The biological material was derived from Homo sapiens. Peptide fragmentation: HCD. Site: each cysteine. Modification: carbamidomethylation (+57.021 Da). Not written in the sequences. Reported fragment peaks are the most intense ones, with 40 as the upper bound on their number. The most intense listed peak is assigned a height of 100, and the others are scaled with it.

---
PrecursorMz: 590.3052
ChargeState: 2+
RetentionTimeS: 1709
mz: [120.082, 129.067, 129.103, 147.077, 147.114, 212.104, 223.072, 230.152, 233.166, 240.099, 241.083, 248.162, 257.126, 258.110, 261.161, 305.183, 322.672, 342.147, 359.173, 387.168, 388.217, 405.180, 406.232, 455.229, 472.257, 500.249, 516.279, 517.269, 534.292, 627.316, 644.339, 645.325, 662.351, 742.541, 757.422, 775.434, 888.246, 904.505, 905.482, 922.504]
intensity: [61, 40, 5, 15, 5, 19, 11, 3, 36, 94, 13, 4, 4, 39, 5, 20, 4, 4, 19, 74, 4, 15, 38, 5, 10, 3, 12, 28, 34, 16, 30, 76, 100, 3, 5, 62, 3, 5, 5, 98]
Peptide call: Q(+0.98)QFIQQTGTK (confidence 0.95)
Modified residues: deamidation on Q1 | Elemental formula: C51H82N14O18 | Monoisotopic mass: 1178.5932 Da | Cleavages seen: 8 of 9 | From protein: Ras association domain-containing protein 8 (RASSF8, Q8NHQ8) | Protein positions: 350-359 | Protein's organism: Homo sapiens | Order taken from the database: Q1-Q2
Fragment ions: 120.08 = imm. F, 129.10 = y1-H2O, 147.11 = y1, 230.15 = y2-H2O, 233.17 = FI-CO internal, 240.10 = b2-H2O, 241.08 = b2-NH3, 248.16 = y2, 257.13 = QQ internal, 258.11 = b2, 261.16 = FI internal, 305.18 = y3, 322.67 = y6-H2O++, 387.17 = b3-H2O, 388.22 = y7++, 405.18 = b3, 406.23 = y4, 500.25 = b4-H2O, 516.28 = y5-H2O, 517.27 = y5-NH3, 534.29 = y5, 644.34 = y6-H2O, 645.33 = y6-NH3, 662.35 = y6, 757.42 = y7-H2O, 775.43 = y7, 905.48 = y8-NH3, 922.50 = y8